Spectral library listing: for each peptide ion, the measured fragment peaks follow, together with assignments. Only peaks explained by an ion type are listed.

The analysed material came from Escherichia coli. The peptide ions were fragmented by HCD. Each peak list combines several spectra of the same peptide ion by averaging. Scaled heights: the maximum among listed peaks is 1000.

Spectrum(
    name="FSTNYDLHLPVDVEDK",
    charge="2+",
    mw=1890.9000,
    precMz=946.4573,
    peaks=[(130.086, 182, "y1-17"), (136.076, 99, "Imm-Y"), (147.113, 304, "y1"), (169.134, 80, "int(PV-28)"), (197.128, 86, "int(PV)"), (207.113, 152, "a2"), (216.098, 133, "int(TN)"), (217.097, 98, "b2-18"), (235.107, 142, "b2"), (244.129, 71, "y2-18"), (262.140, 544, "y2"), (278.113, 60, "int(NY)"), (312.155, 206, "int(PVD)"), (318.145, 121, "b3-18"), (364.234, 55, "int(LHL)"), (366.177, 99, "int(DLH)"), (373.172, 252, "y3-18"), (391.182, 213, "y3"), (393.140, 70, "int(NYD)"), (411.223, 108, "int(PVDV)"), (450.198, 44, "b4"), (479.261, 50, "int(DLHL)"), (490.251, 283, "y4"), (494.187, 47, "int(TNYD)"), (540.267, 87, "int(PVDVE)"), (605.278, 204, "y5"), (613.260, 52, "b5"), (655.293, 125, "int(PVDVED)"), (728.288, 77, "b6"), (783.388, 44, "y7-18"), (801.398, 1000, "y7"), (914.484, 284, "y8"), (950.437, 132, "a8"), (978.432, 290, "b8"), (1051.542, 231, "y9"), (1063.520, 101, "a9"), (1091.519, 303, "b9"), (1164.625, 111, "y10"), (1279.649, 109, "y11"), (1402.659, 83, "b12")]
)
Posterior probability: 0.99

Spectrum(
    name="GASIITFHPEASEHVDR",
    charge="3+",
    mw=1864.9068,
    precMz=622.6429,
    peaks=[(101.071, 332, "a2"), (110.072, 598, "Imm-H"), (120.081, 333, "Imm-F"), (129.066, 219, "b2"), (175.119, 667, "y1"), (198.088, 138, "b3-18"), (216.098, 260, "b3"), (301.186, 111, "a4"), (311.171, 252, "b4-18"), (329.184, 110, "b4"), (386.182, 174, "int(TFH)"), (499.267, 146, "int(ITFH)"), (520.243, 213, "y9^2"), (579.768, 138, "y10-18^2"), (588.774, 286, "y10^2"), (712.833, 207, "y12^2"), (769.373, 457, "y13^2"), (813.382, 129, "y7"), (1039.481, 1000, "y9")]
)
Posterior probability: 0.99